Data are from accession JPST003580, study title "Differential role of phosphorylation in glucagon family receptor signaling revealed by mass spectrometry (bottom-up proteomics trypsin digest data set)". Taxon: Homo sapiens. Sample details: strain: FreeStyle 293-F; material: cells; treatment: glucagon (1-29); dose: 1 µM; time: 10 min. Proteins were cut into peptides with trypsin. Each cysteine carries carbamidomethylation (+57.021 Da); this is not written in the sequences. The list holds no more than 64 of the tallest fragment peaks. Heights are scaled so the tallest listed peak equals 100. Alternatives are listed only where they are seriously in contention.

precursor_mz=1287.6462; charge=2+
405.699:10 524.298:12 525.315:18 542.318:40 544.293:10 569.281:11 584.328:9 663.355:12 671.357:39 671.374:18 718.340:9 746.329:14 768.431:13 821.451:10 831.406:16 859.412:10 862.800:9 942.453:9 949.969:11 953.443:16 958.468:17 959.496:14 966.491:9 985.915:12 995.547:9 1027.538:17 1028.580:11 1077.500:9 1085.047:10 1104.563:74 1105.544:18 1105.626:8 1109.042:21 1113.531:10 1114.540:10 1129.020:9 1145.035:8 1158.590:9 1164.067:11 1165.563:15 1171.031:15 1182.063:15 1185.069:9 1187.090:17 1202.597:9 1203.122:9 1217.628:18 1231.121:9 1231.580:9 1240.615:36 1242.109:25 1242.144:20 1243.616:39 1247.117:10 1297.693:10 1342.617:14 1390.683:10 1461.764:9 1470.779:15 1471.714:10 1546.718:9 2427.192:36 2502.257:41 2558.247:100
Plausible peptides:
1. LDVTIEPSEEPLFPADELYGIVGA (prob. 60%)
2. other (prob. 40%)
Precursor neutral mass: 2573.278 Da
Identified fragments:
  1104.563 y11
  542.318 b5
  671.357 b6
  524.298 b5-H2O
  821.451 y8
  1114.540 b10 13C
  1113.531 b10
  966.491 b9-H2O
  1461.764 y14